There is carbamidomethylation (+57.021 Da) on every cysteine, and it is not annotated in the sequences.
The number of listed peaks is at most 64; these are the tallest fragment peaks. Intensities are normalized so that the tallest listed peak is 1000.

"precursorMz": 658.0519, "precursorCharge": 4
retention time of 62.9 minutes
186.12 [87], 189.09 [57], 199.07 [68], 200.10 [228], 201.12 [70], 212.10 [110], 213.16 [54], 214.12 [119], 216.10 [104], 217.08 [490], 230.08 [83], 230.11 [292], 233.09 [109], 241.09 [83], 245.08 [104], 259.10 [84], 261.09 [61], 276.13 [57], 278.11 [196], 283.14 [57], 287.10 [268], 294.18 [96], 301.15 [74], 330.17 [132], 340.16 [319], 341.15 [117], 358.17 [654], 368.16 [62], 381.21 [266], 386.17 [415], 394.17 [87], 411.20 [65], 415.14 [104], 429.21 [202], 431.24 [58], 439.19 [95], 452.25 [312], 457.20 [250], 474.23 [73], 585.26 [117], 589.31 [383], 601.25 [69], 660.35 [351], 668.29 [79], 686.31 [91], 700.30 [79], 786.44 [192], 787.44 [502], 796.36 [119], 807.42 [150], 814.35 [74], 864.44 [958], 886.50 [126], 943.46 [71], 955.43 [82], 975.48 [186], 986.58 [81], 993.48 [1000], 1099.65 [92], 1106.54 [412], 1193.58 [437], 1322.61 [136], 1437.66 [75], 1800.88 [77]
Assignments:
- 294.18: y2+
- 381.21: y3+
- 452.25: y4+
- 589.31: y5+
- 660.35: y6+
- 807.42: y7+
- 864.44: y8+
- 993.48: y9+
- 1106.54: y10+
- 1193.58: y11+
- 1437.66: y13+
- 230.08: b3+
- 287.10: b4+
- 386.17: b5+
- 457.20: b6+
- 585.26: b7+
- 686.31: b8+
- 975.48: y9-H2O+
- 368.16: b5-H2O+
- 439.19: b6-H2O+
- 668.29: b8-H2O+
- 796.36: b9-H2O+
- 259.10: a4+
- 358.17: a5+
- 429.21: a6+
- 189.09: int(TD-CO)
- 199.07: int(TD-H2O)
- 200.10: int(AQ)
- 201.12: int(SI)
- 212.10: int(QT-H2O)
- 214.12: int(GGV)
- 216.10: int(NT)
- 217.08: int(TD)
- 230.11: int(QT)
- 245.08: int(DE)
- 278.11: int(YN)
- 283.14: int(AQT-H2O)
- 301.15: int(AQT)
- 330.17: int(ESI)
Match: N[+0.9840]GGGVAQTQYNTDESIEGFAHASFK
P(correct): 98%
Share of listed intensity explained: 76%
Cleavages seen: 17 of 24
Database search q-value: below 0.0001
Source protein: Isocitrate dehydrogenase [NADP] (SMACR_06282, A0A8S8ZWI8)
Position in protein: 225-249
Neutral mass: 2628.178 Da

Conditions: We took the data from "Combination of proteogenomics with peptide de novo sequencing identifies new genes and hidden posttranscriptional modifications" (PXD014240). Organism: Sordaria macrospora. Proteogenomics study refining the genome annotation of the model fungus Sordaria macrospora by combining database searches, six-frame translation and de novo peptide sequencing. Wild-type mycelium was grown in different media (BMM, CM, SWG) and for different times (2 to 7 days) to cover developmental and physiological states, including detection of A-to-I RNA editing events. Experimental condition: strain: R19027 (wild type); genotype: wild type; genome: PRJNA391581; material: mycelium; time: 7 days; medium: BMM liquid medium; method: trypsin digestion, pH 8. The enzyme used for digestion was trypsin.